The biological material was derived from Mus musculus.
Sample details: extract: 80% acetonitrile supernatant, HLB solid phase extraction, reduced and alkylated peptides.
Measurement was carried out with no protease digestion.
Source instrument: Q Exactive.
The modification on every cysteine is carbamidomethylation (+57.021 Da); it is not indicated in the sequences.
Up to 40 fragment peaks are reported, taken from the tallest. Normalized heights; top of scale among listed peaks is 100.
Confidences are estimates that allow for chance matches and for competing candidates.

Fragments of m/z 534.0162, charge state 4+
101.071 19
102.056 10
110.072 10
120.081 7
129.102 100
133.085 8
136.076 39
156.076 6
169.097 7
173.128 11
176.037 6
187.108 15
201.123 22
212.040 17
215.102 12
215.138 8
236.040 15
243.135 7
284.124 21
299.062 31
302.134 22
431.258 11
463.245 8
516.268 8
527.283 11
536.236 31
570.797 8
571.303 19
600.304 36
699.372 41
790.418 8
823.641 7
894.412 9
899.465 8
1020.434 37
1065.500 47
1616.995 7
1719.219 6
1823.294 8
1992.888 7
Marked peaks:
463.245 → y3
600.304 → y4
699.372 → y5
527.283 → y9 2+
570.797 → y10 2+
201.123 → b2
894.412 → y15-NH3 2+
173.128 → a2
101.071 → Q immonium
102.056 → E immonium
110.072 → H immonium
136.076 → Y immonium
Call: ISKQEYDESGPSIVHRKC, probability 90%
PTMs: only the fixed ones
Precursor error: +1.7 ppm
Share of listed intensity explained: 31%
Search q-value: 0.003
Observed mass: 2132.036 Da
Residues whose order the peaks leave open: I1-S2, K3-E8, G10-I13, R16-C18